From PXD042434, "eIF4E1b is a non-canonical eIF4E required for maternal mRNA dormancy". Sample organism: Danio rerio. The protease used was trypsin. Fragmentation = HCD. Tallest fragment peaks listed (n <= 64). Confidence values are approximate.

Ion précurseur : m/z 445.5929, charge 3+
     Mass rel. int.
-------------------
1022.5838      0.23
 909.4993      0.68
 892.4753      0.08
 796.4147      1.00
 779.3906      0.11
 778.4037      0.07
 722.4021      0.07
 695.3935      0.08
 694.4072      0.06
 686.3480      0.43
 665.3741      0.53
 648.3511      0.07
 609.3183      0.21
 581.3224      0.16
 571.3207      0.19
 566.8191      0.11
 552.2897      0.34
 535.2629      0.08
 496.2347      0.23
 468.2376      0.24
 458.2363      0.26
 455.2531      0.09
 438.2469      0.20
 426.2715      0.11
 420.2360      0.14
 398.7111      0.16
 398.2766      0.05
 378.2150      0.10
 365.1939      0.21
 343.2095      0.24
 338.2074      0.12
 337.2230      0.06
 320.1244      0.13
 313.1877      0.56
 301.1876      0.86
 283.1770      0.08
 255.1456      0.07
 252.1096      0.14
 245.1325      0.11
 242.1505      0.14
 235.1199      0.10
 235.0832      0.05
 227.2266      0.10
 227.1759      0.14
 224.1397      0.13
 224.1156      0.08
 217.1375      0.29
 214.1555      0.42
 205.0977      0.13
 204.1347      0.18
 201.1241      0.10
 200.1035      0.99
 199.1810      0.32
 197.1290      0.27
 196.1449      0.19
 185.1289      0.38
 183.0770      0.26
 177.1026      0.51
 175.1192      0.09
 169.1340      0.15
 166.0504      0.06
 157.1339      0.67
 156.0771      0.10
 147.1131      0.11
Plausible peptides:
#1 IAQIIMLNHPGK - 0.99
Modifications: none
Chemical formula: C60H103N17O15S
Monoisotopic mass: 1333.7540 Da
Mass error: +2.1 ppm
Explained intensity: 68%
Backbone bonds with an ion: 10 of 11
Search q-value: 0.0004
Taxon: Danio rerio
Order taken from the database: I1-A2
Peak identities:
147.1131  y1
157.1339  a2
185.1289  b2
199.1810  int(II-CO)
200.1035  int(AQ)
204.1347  y2
214.1555  int(QI-CO)
217.1375  int(IM-CO)
224.1156  int(NH-CO)
227.1759  int(II)
235.1199  int(HP)
242.1505  int(QI)
245.1325  int(IM)
252.1096  int(NH)
283.1770  y3-H2O
301.1876  y3
313.1877  b3
365.1939  int(LNH)
398.2766  a4
398.7111  y7++
420.2360  y4-H2O
426.2715  b4
438.2469  y4
455.2531  y8++
496.2347  int(MLNH)
535.2629  y5-NH3
552.2897  y5
648.3511  y6-NH3
665.3741  y6
779.3906  y7-NH3
796.4147  y7
892.4753  y8-NH3
909.4993  y8
1022.5838  y9